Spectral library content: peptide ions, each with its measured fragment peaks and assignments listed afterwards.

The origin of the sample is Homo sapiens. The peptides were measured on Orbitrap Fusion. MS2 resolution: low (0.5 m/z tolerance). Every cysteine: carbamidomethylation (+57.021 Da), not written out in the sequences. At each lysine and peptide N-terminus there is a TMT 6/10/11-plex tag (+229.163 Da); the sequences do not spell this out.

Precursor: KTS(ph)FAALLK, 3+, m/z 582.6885
330.48	2	?
344.76	1	?
370.09	1	?
376.18	7	y1
377.05	1	y1 M+1
379.16	8	b3-98^2
433.29	2	?
438.75	3	?
452.66	3	b4-98^2
483.69	6	?
488.17	6	b5-98^2
489.20	8	y2
501.73	2	b4^2
509.20	2	?
523.78	6	b6-98^2
533.73	3	?
535.25	100	?
535.89	3	?
537.25	7	b5^2
544.02	16	?
555.97	15	?
572.69	6	b6^2
573.62	4	?
580.28	7	?
602.37	6	y3
615.04	2	?
629.31	4	b7^2
636.73	4	b8-98^2
673.37	7	y4
685.93	2	?
710.01	2	?
724.87	1	?
744.46	3	y5
745.58	5	?
746.47	2	?
747.35	2	?
795.02	5	?
796.15	2	?
891.53	3	y6
960.49	2	y7-98
Assignment confidence: 95%